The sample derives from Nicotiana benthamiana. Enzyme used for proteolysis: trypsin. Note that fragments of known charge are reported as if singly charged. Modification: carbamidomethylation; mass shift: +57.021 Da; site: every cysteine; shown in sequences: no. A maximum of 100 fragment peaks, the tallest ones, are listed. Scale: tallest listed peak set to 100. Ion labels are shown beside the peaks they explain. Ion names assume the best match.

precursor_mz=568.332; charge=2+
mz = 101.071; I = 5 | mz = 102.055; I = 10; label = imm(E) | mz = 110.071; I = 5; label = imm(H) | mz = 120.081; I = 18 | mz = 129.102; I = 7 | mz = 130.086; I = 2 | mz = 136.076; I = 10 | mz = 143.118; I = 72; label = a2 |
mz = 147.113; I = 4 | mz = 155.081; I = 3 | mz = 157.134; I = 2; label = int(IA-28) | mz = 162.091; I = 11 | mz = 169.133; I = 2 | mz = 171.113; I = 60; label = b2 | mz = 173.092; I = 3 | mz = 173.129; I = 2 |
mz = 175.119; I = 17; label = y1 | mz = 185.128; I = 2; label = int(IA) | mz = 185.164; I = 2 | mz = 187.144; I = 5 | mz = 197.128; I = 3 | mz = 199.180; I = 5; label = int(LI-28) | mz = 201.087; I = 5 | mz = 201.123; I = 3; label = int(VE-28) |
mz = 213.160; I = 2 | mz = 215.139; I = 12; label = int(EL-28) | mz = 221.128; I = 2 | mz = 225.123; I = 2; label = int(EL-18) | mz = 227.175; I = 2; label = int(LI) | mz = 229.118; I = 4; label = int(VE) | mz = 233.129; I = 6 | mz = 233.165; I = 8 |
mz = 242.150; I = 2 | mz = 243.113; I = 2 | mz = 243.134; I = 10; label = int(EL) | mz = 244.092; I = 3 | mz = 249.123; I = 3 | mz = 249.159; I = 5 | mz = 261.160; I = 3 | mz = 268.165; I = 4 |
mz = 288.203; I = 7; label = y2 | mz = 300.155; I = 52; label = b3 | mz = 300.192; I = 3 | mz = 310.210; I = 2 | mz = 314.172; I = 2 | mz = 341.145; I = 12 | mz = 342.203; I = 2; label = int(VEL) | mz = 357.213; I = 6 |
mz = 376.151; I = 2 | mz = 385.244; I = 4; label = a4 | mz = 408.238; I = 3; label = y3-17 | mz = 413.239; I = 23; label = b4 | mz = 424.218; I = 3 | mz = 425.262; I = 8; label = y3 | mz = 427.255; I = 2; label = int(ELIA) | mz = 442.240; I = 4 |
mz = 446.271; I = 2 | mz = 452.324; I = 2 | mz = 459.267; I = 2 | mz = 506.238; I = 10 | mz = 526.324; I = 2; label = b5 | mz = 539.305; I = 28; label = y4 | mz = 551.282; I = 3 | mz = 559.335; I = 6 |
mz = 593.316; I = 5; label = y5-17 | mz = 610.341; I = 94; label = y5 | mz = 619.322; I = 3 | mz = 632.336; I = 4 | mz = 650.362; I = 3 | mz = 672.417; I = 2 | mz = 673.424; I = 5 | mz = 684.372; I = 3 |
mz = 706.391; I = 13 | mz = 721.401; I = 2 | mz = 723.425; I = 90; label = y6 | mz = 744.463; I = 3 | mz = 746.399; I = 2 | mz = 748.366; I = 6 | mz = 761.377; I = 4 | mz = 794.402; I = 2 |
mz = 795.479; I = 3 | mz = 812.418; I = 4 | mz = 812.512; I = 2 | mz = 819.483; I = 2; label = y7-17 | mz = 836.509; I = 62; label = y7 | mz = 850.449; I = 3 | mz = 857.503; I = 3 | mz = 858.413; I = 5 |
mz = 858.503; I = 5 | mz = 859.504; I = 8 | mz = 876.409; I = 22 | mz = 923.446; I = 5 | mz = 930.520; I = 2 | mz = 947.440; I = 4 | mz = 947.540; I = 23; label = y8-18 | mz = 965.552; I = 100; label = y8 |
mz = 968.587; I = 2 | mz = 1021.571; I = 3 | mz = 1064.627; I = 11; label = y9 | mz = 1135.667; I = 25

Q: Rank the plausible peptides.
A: AVELIANHLR
Chance of being right: 99%

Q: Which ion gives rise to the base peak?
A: The peak at m/z 965.552 is y8: the last 8 residues (ELIANHLR), charge 1+.